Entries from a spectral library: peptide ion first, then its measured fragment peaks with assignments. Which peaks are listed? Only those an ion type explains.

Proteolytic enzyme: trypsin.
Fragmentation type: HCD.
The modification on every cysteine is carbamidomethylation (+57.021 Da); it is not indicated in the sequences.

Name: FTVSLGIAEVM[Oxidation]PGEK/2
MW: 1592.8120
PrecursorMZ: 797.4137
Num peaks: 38
169.097 5 internal VS-H2O
171.113 2 internal LG
173.129 10 internal TV-CO
187.108 5 internal VS
201.123 9 internal TV
221.128 16 a2
231.113 35 b2-H2O
249.124 22 b2
258.145 6 y2-H2O
270.146 8 internal TVS-H2O
284.125 7 internal PGE
288.156 5 internal TVS
330.181 22 b3-H2O
333.177 8 y3
348.192 4 b3
407.228 2 a4
412.218 7 y4-H2O
417.213 16 b4-H2O
430.230 100 y4
435.224 8 b4
513.267 15 y5-CH4SO
577.263 19 y5
587.320 4 b6-H2O
605.332 4 b6
676.331 15 y6
741.379 6 y7-CH4SO
787.361 2 y7-H2O
805.377 15 y7
812.416 23 y8-CH4SO
858.402 2 y8-H2O
876.414 43 y8
925.504 10 y9-CH4SO
982.520 39 y10-CH4SO
989.503 11 y9
1046.519 54 y10
1159.595 10 y11
1182.637 16 y12-CH4SO
1246.632 15 y12
How sure: 0.99

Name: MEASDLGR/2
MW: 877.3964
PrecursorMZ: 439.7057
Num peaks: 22
141.066 1 internal AS-H2O
143.117 6 internal LG-CO
158.092 5 y1-NH3
159.076 2 internal AS
171.112 2 internal LG
175.119 8 y1
215.114 2 y2-NH3
232.140 7 y2
233.095 44 a2
256.092 1 internal ASD-H2O
261.090 28 b2
274.103 5 internal ASD
328.198 2 y3-NH3
332.128 4 b3
345.224 44 y3
460.252 9 y4
547.281 31 y5
600.312 4 y6-H2O
601.299 4 y6-NH3
618.319 100 y6
729.350 13 y7-H2O
747.362 48 y7
How sure: 0.99